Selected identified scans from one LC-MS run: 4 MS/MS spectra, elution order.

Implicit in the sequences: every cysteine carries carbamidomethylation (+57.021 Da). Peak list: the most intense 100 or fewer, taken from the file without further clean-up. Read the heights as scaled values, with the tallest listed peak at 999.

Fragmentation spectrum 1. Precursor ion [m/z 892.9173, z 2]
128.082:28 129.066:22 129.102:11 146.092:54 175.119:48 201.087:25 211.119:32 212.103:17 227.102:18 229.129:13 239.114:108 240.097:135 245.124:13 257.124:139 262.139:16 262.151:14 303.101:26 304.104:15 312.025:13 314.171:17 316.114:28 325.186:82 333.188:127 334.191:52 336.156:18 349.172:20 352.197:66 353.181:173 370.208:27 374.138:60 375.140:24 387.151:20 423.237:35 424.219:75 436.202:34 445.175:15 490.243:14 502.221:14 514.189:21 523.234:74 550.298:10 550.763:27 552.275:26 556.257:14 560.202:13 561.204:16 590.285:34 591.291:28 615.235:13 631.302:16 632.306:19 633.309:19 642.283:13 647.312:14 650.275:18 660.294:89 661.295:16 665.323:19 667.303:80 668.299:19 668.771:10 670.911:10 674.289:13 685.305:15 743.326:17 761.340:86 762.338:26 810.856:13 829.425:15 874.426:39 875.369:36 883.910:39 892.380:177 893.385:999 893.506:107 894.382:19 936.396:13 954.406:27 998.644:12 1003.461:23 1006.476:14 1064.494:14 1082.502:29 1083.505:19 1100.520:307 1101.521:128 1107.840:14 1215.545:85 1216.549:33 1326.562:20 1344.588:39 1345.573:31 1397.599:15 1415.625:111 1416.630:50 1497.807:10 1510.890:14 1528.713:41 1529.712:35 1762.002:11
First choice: QQIAEDPELTHSSSN[Deamidated]K, secure
Modified residues: deamidation on N15
Annotated peaks: 1100.520 is y10, 353.181 is b3-NH3, 257.124 is b2, 240.097 is b2-NH3, 1101.521 is y10 iso1, 1415.625 is y13, 239.114 is b2-H2O, 660.294 is y6, 761.340 is y7, 1215.545 is y11, 667.303 is b6-H2O, 424.219 is b4-NH3, 523.234 is y5, 352.197 is b3-H2O, 1416.630 is y13 iso1, 1528.713 is y14, 874.426 is y8, 883.910 is parent-H2O 2+, 1344.588 is y12, 1529.712 is y14 iso1, 423.237 is b4-H2O, 436.202 is y4, 1216.549 is y11 iso1, 1082.502 is y10-H2O, 316.114 is AED internal, 550.763 is y10 2+, 370.208 is b3, 552.275 is b5-H2O, 762.338 is y7 iso1, 201.087 is AE internal, 1003.461 is y9, 349.172 is y3, 665.323 is PELTHS internal, 1083.505 is y10-H2O iso1, 227.102 is PE internal, 743.326 is y7-H2O, 314.171 is IAE internal, 262.139 is y2, 661.295 is y6 iso1, 1006.476 is b9-H2O, 229.129 is a2, 642.283 is y6-H2O, 810.856 is b15-H2O 2+, 129.102 is y1-H2O

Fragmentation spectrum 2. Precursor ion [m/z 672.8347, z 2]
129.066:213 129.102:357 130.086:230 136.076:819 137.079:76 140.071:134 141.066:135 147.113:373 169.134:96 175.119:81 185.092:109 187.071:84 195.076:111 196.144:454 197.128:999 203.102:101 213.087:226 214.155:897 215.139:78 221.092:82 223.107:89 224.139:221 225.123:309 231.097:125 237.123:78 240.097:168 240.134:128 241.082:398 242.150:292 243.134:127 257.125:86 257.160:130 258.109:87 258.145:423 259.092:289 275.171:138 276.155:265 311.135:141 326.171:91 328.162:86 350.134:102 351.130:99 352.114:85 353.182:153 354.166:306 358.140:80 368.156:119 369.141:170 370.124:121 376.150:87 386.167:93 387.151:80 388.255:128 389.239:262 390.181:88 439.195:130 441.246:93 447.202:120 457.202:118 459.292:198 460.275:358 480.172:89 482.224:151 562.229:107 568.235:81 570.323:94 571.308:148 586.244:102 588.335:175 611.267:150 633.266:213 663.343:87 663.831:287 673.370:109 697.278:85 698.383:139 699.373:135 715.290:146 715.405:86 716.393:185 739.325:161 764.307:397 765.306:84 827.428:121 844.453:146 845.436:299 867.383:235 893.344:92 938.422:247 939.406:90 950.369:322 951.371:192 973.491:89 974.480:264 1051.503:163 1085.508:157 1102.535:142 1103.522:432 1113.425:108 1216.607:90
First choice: QLEEEQQALQ[Deamidated]K, secure
Modified residues: deamidation on Q10
Annotated peaks: 214.155 is a2, 1103.522 is y9, 258.145 is y2-H2O, 147.113 is y1, 460.275 is y4, 129.102 is y1-H2O, 225.123 is b2-NH3, 354.166 is b3-NH3, 845.436 is y7, 242.150 is b2, 663.831 is parent-H2O 2+, 276.155 is y2, 974.480 is y8, 389.239 is y3, 938.422 is b8-H2O, 867.383 is b7-H2O, 130.086 is y1-NH3, 224.139 is b2-H2O, 716.393 is y6, 588.335 is y5, 369.141 is EEQ-H2O internal, 1051.503 is b9-H2O, 739.325 is b6-H2O, 1085.508 is y9-H2O, 353.182 is b3-H2O, 482.224 is b4-H2O, 611.267 is b5-H2O, 571.308 is y5-NH3, 699.373 is y6-NH3, 827.428 is y7-H2O, 368.156 is EQQ-H2O internal, 457.202 is EQQA internal, 386.167 is EQQ internal, 441.246 is QQAL internal, 1216.607 is y10, 939.406 is b8-NH3, 328.162 is QQA internal, 387.151 is EEQ internal

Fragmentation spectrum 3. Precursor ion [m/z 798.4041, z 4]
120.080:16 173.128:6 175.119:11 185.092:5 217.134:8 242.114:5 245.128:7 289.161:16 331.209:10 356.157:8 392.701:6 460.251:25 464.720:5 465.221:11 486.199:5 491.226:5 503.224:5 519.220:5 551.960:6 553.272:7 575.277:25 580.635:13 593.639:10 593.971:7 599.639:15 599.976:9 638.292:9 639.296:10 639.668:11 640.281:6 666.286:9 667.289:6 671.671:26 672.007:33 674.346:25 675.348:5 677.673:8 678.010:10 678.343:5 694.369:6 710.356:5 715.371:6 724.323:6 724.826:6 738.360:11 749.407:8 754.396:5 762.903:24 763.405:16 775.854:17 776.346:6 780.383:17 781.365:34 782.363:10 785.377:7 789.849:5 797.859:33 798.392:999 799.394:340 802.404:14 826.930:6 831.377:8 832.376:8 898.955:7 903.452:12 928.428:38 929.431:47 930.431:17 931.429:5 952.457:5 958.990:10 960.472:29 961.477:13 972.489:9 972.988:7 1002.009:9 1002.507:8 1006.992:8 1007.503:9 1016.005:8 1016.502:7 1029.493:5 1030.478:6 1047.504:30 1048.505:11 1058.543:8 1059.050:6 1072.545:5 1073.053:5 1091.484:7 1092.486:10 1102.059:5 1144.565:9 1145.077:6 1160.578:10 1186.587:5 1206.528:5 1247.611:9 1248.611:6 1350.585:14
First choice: GSPTRPNPPVRN[Deamidated]LHQSGFSLSGTQVDEGVR, secure
Modified residues: deamidation on N12
Annotated peaks: 1047.504 is y10, 960.472 is y9, 674.346 is y6, 460.251 is y4, 575.277 is y5, 762.903 is b14 2+, 763.405 is b14 2+ iso1, 120.080 is F immonium, 599.639 is b17 3+, 802.404 is y7, 961.477 is y9 iso1, 580.635 is b16 3+, 903.452 is y8, 1048.505 is y10 iso1, 175.119 is y1, 678.010 is b19 3+ iso1, 331.209 is y3, 958.990 is y18 2+, 1160.578 is y11, 599.976 is b17 3+ iso1, 1247.611 is y12, 1144.565 is b22 2+, 1007.503 is b19-H2O 2+ iso1, 972.489 is b18 2+, 677.673 is b19 3+, 1006.992 is b19-H2O 2+, 1016.005 is b19 2+, 1016.502 is b19 2+ iso1, 898.955 is b17 2+, 972.988 is b18 2+ iso1, 785.377 is y7-NH3, 715.371 is b20 3+, 694.369 is b13 2+, 1248.611 is y12 iso1, 826.930 is b15 2+, 392.701 is y7-H2O 2+, 1030.478 is y10-NH3, 1029.493 is y10-H2O, 242.114 is b3, 1073.053 is b20 2+ iso1, 675.348 is y6 iso1, 1072.545 is b20 2+, 678.343 is b19 3+ iso2, 185.092 is SP internal, 1186.587 is b23-NH3 2+, 710.356 is b7, 754.396 is b14-NH3 2+

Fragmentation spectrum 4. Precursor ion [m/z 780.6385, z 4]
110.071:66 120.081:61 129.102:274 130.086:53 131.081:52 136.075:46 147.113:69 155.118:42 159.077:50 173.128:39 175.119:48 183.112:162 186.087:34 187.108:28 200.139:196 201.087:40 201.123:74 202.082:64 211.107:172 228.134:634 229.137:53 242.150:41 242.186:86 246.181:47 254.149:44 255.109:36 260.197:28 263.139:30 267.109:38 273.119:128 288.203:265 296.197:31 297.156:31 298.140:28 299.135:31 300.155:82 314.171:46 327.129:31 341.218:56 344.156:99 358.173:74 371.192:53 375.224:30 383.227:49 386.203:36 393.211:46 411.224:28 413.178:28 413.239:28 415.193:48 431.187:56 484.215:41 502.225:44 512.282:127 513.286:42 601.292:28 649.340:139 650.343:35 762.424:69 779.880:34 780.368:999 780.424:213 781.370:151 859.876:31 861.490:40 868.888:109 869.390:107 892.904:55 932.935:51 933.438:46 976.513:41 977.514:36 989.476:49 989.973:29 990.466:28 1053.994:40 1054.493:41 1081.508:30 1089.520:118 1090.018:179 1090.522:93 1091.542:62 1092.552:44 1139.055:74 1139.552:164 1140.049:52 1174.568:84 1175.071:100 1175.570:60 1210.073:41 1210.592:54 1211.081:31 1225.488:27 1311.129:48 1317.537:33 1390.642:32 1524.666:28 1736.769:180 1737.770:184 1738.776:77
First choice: LNLSASNAAVAELKPDCCIDDVIHHEVK isolated at M+1, probable
Modified residues: only the fixed ones
Annotated peaks: 228.134 is b2, 129.102 is y1-H2O, 200.139 is a2, 1737.770 is y14 iso1, 1736.769 is y14, 1090.018 is y18 2+ iso1, 211.107 is b2-NH3, 1139.552 is y19 2+ iso1, 183.112 is LS-H2O internal, 649.340 is y5, 273.119 is ASN internal, 512.282 is y4, 1089.520 is y18 2+, 868.888 is y14 2+, 869.390 is y14 2+ iso1, 1175.071 is y20 2+ iso1, 344.156 is ASNA internal, 1090.522 is y18 2+ iso2, 242.186 is LK internal, 1174.568 is y20 2+, 300.155 is VAE internal, 1738.776 is y14 iso2, 1139.055 is y19 2+, 201.123 is LS internal, 762.424 is y6, 147.113 is y1, 110.071 is H immonium, 202.082 is SN internal, 1091.542 is y9, 1175.570 is y20 2+ iso2, 341.218 is b3, 229.137 is b2 iso1, 371.192 is AVAE internal, 130.086 is y1-NH3, 131.081 is SA-CO internal, 1140.049 is y19 2+ iso2, 932.935 is y15 2+, 159.077 is SA internal, 989.476 is y16 2+, 246.181 is y2, 314.171 is AEL internal, 933.438 is y15 2+ iso1, 1092.552 is y9 iso1, 513.286 is y4 iso1, 242.150 is AAV internal, 1054.493 is y17 2+ iso1, 976.513 is y8, 201.087 is AE internal, 861.490 is y7, 1053.994 is y17 2+, 173.128 is LS-CO internal, 267.109 is HE internal, 255.109 is ASN-H2O internal, 386.203 is NLSA internal, 977.514 is y8 iso1, 650.343 is y5 iso1, 186.087 is NA internal, 859.876 is y14-H2O 2+, 375.224 is y3, 989.973 is y16 2+ iso1, 990.466 is y16 2+ iso2, 411.224 is b4-NH3, 413.239 is VAEL internal

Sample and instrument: Sample organism: Homo sapiens. The protease here was trypsin. Fragmented by HCD.